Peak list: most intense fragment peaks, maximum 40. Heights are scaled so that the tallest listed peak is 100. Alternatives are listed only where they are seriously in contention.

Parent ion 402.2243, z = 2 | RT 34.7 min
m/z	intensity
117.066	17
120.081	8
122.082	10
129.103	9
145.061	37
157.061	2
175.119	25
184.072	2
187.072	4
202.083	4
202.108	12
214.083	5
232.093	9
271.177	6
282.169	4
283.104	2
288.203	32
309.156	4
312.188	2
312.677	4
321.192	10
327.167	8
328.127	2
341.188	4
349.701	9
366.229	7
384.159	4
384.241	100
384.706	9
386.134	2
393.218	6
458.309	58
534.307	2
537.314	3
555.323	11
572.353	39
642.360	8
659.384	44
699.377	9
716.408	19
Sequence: SGSNGLLR (very high)
Modifications: none | Precursor error: +5.4 ppm | Share of listed intensity explained: 64% | From protein: Sentrin-specific protease 2 (SENP2, Q9HC62) | Taxon: Homo sapiens | Neutral mass: 802.434 Da
Annotated peaks: a2 at 117.066, b2 at 145.061, y1 at 175.119, internal SN-H2O at 184.072, internal SN at 202.083, b3-H2O at 214.083, b3 at 232.093, y2-NH3 at 271.177, y2 at 288.203, y6-H2O²⁺ at 321.192, b4-H2O at 328.127, y7-H2O²⁺ at 349.701, b5-NH3 at 386.134, prec-H2O²⁺ at 393.218, y4 at 458.309, y5-NH3 at 555.323, y5 at 572.353, y6-NH3 at 642.360, y6 at 659.384, y7-NH3 at 699.377, y7 at 716.408

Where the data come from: Sample species: Homo sapiens. Fragment ions were generated by HCD.